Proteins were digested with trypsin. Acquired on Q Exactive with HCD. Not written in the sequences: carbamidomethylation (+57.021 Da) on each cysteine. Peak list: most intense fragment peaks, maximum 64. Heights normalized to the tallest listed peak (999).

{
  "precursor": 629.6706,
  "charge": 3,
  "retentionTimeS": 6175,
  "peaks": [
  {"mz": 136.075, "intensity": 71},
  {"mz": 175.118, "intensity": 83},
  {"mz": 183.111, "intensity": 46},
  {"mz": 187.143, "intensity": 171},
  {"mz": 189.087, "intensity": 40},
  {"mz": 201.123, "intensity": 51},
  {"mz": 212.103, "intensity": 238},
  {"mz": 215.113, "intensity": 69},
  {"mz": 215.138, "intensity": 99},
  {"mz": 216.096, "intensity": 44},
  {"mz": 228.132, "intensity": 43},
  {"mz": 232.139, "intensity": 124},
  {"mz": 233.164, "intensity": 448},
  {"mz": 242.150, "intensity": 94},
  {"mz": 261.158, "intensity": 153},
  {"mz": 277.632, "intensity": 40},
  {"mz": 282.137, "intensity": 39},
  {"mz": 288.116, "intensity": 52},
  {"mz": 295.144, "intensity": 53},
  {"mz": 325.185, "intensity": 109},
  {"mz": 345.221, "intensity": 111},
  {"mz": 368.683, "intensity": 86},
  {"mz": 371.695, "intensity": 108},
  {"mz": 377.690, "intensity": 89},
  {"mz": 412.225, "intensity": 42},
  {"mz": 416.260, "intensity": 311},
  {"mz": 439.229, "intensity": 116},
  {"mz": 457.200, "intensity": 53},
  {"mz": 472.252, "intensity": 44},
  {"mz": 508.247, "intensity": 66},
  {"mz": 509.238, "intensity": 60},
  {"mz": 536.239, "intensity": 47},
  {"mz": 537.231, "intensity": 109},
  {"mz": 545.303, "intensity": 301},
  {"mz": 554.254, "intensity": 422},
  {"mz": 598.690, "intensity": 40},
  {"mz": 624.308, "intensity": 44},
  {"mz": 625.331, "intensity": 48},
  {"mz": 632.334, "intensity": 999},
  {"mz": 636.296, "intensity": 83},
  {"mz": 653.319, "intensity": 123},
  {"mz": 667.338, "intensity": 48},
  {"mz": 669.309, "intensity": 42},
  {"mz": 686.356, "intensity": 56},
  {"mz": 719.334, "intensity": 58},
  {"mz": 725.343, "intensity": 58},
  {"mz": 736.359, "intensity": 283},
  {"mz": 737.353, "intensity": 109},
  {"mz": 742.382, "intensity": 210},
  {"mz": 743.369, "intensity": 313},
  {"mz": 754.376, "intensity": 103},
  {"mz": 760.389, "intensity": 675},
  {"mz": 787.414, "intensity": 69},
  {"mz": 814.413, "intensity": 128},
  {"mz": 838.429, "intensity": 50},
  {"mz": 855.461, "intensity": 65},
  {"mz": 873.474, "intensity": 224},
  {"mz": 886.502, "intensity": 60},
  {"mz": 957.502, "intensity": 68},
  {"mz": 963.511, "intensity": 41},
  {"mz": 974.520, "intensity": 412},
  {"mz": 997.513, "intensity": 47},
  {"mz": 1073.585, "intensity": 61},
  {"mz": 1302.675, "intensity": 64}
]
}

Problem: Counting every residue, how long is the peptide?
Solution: Its length is 17 residues.

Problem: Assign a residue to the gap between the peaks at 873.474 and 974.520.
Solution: A difference of 101.046 is observed; it matches threonine (T), residue mass 101.048.

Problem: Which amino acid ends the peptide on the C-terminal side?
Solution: Arginine, written R.

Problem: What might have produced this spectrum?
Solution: FLPNLNDVTLQSEALGR
Conf.: 0.99

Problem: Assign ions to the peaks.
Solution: y1 (175.118); y2 (232.139); y3 (345.221); y4 (416.260); y5 (545.303); y6 (632.334); y7 (760.389); y8 (873.474); y9 (974.520); y10 (1073.585); b2 (261.158); b4 (472.252); b7 (814.413); y2-17 (215.113); y7-18 (742.382); y7-17 (743.369); y7-18^2 (371.695); y8-18 (855.461); y9-17 (957.502); a2 (233.164); int(VT-18) (183.111); int(TL-28) (187.143); int(VT) (201.123); int(PN) (212.103); int(TL) (215.138); int(QS) (216.096); int(NL) (228.132); int(LQ) (242.150); int(SEA) (288.116); int(LPN) (325.185); int(PNLN) (439.229); int(NLND) (457.200); int(PNLND) (554.254); int(PNLNDV) (653.319)

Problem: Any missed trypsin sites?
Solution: None.

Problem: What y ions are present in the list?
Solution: y1, y2, y3, y4, y5, y6, y7, y8, y9 and y10.